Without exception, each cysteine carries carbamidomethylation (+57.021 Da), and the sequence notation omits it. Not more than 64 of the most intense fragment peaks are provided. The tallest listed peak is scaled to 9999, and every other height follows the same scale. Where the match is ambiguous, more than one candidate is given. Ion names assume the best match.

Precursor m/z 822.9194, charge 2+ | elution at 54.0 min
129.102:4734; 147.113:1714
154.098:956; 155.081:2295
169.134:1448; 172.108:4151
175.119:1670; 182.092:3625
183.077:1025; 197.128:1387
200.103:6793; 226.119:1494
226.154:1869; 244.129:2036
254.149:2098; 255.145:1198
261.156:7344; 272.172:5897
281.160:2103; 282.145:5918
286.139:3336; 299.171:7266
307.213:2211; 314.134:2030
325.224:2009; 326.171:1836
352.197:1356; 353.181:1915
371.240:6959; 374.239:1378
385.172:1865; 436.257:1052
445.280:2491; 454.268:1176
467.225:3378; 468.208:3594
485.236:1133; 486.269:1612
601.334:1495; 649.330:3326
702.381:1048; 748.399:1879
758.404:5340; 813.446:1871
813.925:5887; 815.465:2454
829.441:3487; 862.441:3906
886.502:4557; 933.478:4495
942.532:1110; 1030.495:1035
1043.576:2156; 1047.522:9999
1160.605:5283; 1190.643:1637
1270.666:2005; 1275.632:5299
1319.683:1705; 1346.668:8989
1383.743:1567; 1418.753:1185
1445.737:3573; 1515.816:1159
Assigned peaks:
175.119  y1+
272.172  y2+
371.240  y3+
486.269  y4+
649.330  y5+
748.399  y6+
862.441  y7+
933.478  y8+
1047.522  y9+
1160.605  y10+
1275.632  y11+
1346.668  y12+
1445.737  y13+
200.103  b2+
299.171  b3+
485.236  b5+
255.145  y2-NH3+
1030.495  y9-NH3+
182.092  b2-H2O+
183.077  b2-NH3+
281.160  b3-H2O+
282.145  b3-NH3+
352.197  b4-H2O+
353.181  b4-NH3+
467.225  b5-H2O+
468.208  b5-NH3+
172.108  a2+
169.134  internal VP-CO
197.128  internal VP
286.139  internal VAD
Candidate peptides: {"QAVADINANVYDVPR": "99%"}
Modified residues: none; Molecular formula: C71H113N21O24; Matched intensity: 59%; Bonds covered: 13 of 14; Source protein: Acetyltransferase, GNAT family (MXAN_4161, Q1D4T7); Residues: 157-171; Stretches of unproven order: Q1-A2
Probable co-eluting peptide: KPVEFTIAPTDAINK/2 at m/z 822.45, with y1+ 147.113, b2+ 226.154, y2+ 261.156, b3+ 325.224, y3+ 374.239, y4+ 445.280, b4+ 454.268, b5+ 601.334, b6+ 702.381, y7+ 758.404, b7+ 815.465, y8+ 829.441, b8+ 886.502, y10+ 1043.576, y11+ 1190.643, b12+ 1270.666, y12+ 1319.683, b13+ 1383.743, y13+ 1418.753

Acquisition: The sample is from Myxococcus xanthus DK 1622. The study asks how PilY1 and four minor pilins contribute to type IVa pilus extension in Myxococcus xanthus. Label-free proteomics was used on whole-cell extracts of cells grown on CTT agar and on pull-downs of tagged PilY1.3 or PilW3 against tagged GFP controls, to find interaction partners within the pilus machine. The sample: strain: DK1622 derivative. Digest: trypsin. What were the spectra measured on? Q Exactive.